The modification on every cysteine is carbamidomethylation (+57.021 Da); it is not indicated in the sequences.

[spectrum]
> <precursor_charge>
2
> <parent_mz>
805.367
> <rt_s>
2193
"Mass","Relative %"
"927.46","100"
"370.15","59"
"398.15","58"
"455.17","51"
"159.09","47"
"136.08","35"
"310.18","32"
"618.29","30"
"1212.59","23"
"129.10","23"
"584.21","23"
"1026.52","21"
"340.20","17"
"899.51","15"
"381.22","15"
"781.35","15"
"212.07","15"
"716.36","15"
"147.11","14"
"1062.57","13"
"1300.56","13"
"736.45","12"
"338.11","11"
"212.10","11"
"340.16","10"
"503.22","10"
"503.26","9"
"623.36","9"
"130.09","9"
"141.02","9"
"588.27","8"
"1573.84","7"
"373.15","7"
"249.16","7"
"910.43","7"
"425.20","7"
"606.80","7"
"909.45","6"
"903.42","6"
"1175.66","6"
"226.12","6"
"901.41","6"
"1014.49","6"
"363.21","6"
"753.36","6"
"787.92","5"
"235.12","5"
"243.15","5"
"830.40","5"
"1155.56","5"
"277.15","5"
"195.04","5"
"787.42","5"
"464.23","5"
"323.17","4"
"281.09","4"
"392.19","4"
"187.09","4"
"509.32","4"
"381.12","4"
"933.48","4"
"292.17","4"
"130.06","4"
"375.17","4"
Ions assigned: 147.11 [y1], 310.18 [y2], 425.20 [y3], 588.27 [y4], 716.36 [y5], 830.40 [y6], 927.46 [y7], 464.23 [y7^2], 1026.52 [y8], 1155.56 [y9], 1212.59 [y10], 606.80 [y10^2], 212.07 [b2], 398.15 [b3], 455.17 [b4], 584.21 [b5], 1300.56 [b11], 129.10 [y1-H2O], 130.09 [y1-NH3], 292.17 [y2-H2O], 909.45 [y7-H2O], 910.43 [y7-NH3], 195.04 [b2-NH3], 381.12 [b3-NH3], 503.22 [b9-NH3^2], 370.15 [a3], 212.10 [PN internal], 243.15 [NK internal], 340.20 [PNK internal], 373.15 [WGE internal], 503.26 [PNKY internal], 618.29 [PNKYD internal], 781.35 [PNKYDY internal], 136.08 [Imm-Y], 159.09 [Imm-W]
Matches:
* ND(-h2o)WGEVPNKYDYK (90%)
Modifications: dehydration on D2
Calculated monoisotopic mass: 1608.7209 Da
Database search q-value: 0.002
Precursor neutral mass: 1608.719 Da
Order not fixed by the main ion series: N1-D2

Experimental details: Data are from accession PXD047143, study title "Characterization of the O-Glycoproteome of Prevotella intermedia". This one is from Prevotella intermedia ATCC 25611 = DSM 20706. For digestion, trypsin was used. Mass spectrometer used: Orbitrap Fusion Lumos.